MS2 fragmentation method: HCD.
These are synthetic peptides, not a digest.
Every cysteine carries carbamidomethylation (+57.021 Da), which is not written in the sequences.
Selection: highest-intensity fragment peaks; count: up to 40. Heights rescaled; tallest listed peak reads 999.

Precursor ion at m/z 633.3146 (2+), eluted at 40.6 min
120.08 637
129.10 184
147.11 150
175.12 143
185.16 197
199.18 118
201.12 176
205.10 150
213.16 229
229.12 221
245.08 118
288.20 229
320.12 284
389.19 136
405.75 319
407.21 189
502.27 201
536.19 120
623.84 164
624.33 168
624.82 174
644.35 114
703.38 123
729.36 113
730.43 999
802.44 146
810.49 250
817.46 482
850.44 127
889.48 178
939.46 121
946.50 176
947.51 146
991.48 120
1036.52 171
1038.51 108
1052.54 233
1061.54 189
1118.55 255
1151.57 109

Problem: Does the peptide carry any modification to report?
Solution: None to report.

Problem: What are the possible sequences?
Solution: FGDESPLLTMR
Conf.: 0.99

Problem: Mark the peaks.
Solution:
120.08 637 imm. F
129.10 184 ?
147.11 150 ?
175.12 143 y1
185.16 197 ?
199.18 118 ?
201.12 176 ?
205.10 150 b2
213.16 229 ?
229.12 221 ?
245.08 118 internal DE
288.20 229 ?
320.12 284 b3
389.19 136 ?
405.75 319 ?
407.21 189 y3
502.27 201 ?
536.19 120 ?
623.84 164 ?
624.33 168 ?
624.82 174 ?
644.35 114 ?
703.38 123 ?
729.36 113 ?
730.43 999 y6
802.44 146 ?
810.49 250 ?
817.46 482 y7
850.44 127 ?
889.48 178 ?
939.46 121 ?
946.50 176 y8
947.51 146 ?
991.48 120 ?
1036.52 171 ?
1038.51 108 ?
1052.54 233 ?
1061.54 189 y9
1118.55 255 y10
1151.57 109 ?

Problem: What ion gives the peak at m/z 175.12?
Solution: The ion y1 accounts for m/z 175.12: the last residue (R), charge 1+.

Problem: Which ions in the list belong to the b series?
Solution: b2 and b3.